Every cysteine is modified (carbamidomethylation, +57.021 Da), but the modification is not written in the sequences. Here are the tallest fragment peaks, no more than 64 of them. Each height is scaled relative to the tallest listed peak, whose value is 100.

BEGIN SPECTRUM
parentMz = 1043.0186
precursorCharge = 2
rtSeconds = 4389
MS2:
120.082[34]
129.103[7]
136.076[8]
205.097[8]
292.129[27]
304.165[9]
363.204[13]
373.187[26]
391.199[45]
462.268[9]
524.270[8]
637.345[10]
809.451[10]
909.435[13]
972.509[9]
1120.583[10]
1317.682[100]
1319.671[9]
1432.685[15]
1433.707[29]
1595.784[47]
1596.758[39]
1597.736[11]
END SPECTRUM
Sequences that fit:
1) VSFGVYDPTFYTAIDYVK: good
Molecular formula: C101H141N19O29
Precursor error: +4.0 ppm
Source protein: DUF1007 family protein (BruAb2_0096, Q579Y7)
Protein's organism: Brucella abortus
Observed mass: 2084.023 Da
Residues the ladder does not order: V1-G4, P8-F10, T12-A13, D15-K18
Labelled peaks: Imm-F 120.08; y1-H2O+ 129.10; Imm-Y 136.08; internal-FG 205.10; internal-SFG 292.13; internal-FGV 304.17; a4+ 363.20; b4-H2O+ 373.19; b4+ 391.20; y4+ 524.27; y5+ 637.35; y7+ 809.45; y8+ 972.51; y11+ 1317.68; y12+ 1432.69; y13+ 1595.78

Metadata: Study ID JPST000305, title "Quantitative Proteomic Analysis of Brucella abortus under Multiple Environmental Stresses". Source organism: Brucella abortus. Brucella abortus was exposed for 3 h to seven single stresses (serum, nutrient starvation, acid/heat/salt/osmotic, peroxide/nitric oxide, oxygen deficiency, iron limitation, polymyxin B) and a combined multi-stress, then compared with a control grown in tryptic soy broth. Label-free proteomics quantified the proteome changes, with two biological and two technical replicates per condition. Recorded for this sample: strain: 104-M; material: cells. The enzyme used for digestion was trypsin. Instrument for these spectra: Q Exactive.